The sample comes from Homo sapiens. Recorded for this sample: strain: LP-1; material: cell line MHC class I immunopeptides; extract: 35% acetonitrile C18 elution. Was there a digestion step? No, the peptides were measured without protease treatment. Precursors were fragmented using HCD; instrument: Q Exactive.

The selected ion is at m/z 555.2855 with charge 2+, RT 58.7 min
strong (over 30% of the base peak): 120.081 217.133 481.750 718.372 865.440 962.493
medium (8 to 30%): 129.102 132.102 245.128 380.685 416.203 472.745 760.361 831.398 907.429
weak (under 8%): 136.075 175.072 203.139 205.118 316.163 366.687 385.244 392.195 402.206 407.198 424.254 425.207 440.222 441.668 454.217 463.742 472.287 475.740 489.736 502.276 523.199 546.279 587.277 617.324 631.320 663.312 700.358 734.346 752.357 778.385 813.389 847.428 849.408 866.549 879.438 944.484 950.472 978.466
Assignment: FPFTREEAL
Match probability: 99%
Modified residues: none; Protein match: E3 ubiquitin-protein ligase UBR4 (UBR4, Q5T4S7); Protein positions: 2387-2395; Species: Homo sapiens; Order taken from the database: R5-E6
Ions assigned:
120.081: imm(F)
132.102: y1
203.139: y2
217.133: a2
245.128: b2
392.195: b3
454.217: b7 2+
472.745: y8-H2O 2+
481.750: y8 2+
489.736: b8 2+
502.276: internal-PFTR
546.279: parent-H2O 2+
617.324: y5
631.320: internal-PFTRE
700.358: y6-H2O
718.372: y6
760.361: internal-PFTREE
778.385: b6
847.428: y7-H2O
865.440: y7
879.438: a7
907.429: b7
944.484: y8-H2O
950.472: a8
962.493: y8
978.466: b8